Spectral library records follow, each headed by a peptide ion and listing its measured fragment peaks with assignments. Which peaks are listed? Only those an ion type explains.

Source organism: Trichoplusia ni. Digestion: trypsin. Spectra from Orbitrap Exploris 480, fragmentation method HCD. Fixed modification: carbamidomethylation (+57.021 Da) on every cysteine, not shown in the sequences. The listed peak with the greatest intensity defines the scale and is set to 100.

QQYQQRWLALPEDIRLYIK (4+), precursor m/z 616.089
> 129.102 [29] <y1-H2O>
> 130.086 [40] <y1-NH3>
> 136.076 [72] <Y immonium>
> 147.113 [42] <y1>
> 159.091 [22] <W immonium>
> 240.098 [31] <b2-NH3>
> 257.124 [10] <b2>
> 260.196 [11] <y2>
> 342.129 [16] <internal PED>
> 403.161 [14] <b3-NH3>
> 403.268 [48] <y6 2+>
> 546.341 [14] <internal IRLY>
> 573.831 [100] <y9 2+>
> 592.803 [26] <b9-H2O 2+>
> 611.588 [36] <precursor-H2O 4+>
> 611.838 [65] <precursor-NH3 4+>
> 630.375 [13] <y10 2+>
> 681.388 [18] <y16 3+>
> 713.430 [12] <y12-H2O 2+>
> 805.529 [20] <y6>
> 819.904 [27] <b13-H2O 2+>
> 920.560 [23] <y7>
> 1049.600 [17] <y8>
> 1146.653 [60] <y9>
Assignment confidence: confident, 99%

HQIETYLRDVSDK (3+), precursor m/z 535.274
> 129.102 [84] <y1-H2O>
> 130.086 [100] <y1-NH3>
> 136.076 [39] <Y immonium>
> 147.113 [98] <y1>
> 215.139 [18] <internal IE-CO>
> 243.134 [16] <internal IE>
> 244.129 [11] <y2-H2O>
> 245.113 [10] <y2-NH3>
> 248.114 [18] <b2-H2O>
> 249.098 [58] <b2-NH3>
> 262.139 [26] <y2>
> 266.124 [98] <b2>
> 349.171 [27] <y3>
> 361.198 [19] <b3-H2O>
> 379.208 [21] <b3>
> 448.241 [20] <y4>
> 508.251 [16] <b4>
> 529.272 [14] <precursor-H2O 3+>
> 548.785 [26] <y9 2+>
> 578.790 [37] <b9 2+>
> 591.285 [9] <b5-H2O>
> 609.299 [13] <b5>
> 613.306 [25] <y10 2+>
> 628.322 [15] <b10 2+>
> 669.848 [74] <y11 2+>
> 671.844 [13] <b11 2+>
> 719.365 [13] <y6>
> 720.846 [12] <b12-NH3 2+>
> 724.872 [23] <y12-H2O 2+>
> 725.367 [53] <y12-NH3 2+>
> 729.355 [42] <b12 2+>
> 733.879 [29] <y12 2+>
> 815.427 [10] <y7-NH3>
> 832.452 [19] <y7>
> 995.514 [16] <y8>
> 1096.561 [36] <y9>
> 1225.607 [40] <y10>
Assignment confidence: confident, 99%

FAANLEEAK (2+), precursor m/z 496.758
> 120.081 [100] <F immonium>
> 129.102 [9] <y1-H2O>
> 130.086 [6] <y1-NH3>
> 147.113 [8] <y1>
> 191.118 [21] <a2>
> 218.150 [4] <y2>
> 219.112 [14] <b2>
> 228.134 [2] <internal NL>
> 231.097 [2] <internal EE-CO>
> 257.125 [2] <internal AAN>
> 259.092 [2] <internal EE>
> 299.171 [2] <internal ANL>
> 329.182 [3] <y3-H2O>
> 347.193 [3] <y3>
> 372.176 [2] <internal LEE>
> 458.225 [2] <y4-H2O>
> 476.235 [4] <y4>
> 589.318 [4] <y5>
> 686.333 [2] <y6-NH3>
> 703.362 [7] <y6>
> 774.399 [21] <y7>
> 845.434 [11] <y8>
Assignment confidence: confident, 99%

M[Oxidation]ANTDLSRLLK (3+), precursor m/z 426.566
> 129.102 [95] <y1-H2O>
> 130.086 [81] <y1-NH3>
> 147.113 [75] <y1>
> 191.085 [45] <a2>
> 219.079 [14] <b2>
> 260.196 [9] <y2>
> 269.124 [15] <b3-CH4SO>
> 308.711 [17] <y5 2+>
> 365.252 [39] <y6 2+>
> 405.235 [100] <precursor-CH4SO 3+>
> 422.767 [35] <y7 2+>
> 473.289 [32] <y8 2+>
> 485.199 [19] <b5-CH4SO>
> 530.314 [16] <y9 2+>
> 565.834 [9] <y10 2+>
> 599.386 [11] <y5-NH3>
> 616.415 [57] <y5>
> 729.499 [29] <y6>
> 844.524 [38] <y7>
> 945.572 [13] <y8>
Assignment confidence: confident, 99%

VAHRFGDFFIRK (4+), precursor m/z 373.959
> 120.081 [100] <F immonium>
> 129.102 [5] <y1-H2O>
> 130.086 [5] <y1-NH3>
> 143.118 [17] <a2>
> 147.113 [4] <y1>
> 171.112 [5] <b2>
> 181.108 [6] <internal AH-CO>
> 209.103 [10] <internal AH>
> 282.186 [7] <y4 2+>
> 286.187 [4] <y2-NH3>
> 303.214 [11] <y2>
> 331.433 [4] <y10 4+>
> 331.684 [3] <y10 4+ iso1>
> 355.720 [10] <y5 2+>
> 365.205 [3] <internal AHR>
> 392.198 [11] <b7 2+>
> 416.297 [34] <y3>
> 441.575 [34] <y10 3+>
> 465.253 [24] <y11 3+>
> 476.225 [7] <internal RFGD>
> 546.341 [3] <y4-NH3>
> 563.366 [31] <y4>
> 584.815 [4] <y9-NH3 2+>
> 593.329 [18] <y9 2+>
> 661.858 [12] <y10 2+>
> 710.435 [13] <y5>
> 783.391 [5] <b7>
Assignment confidence: confident, 99%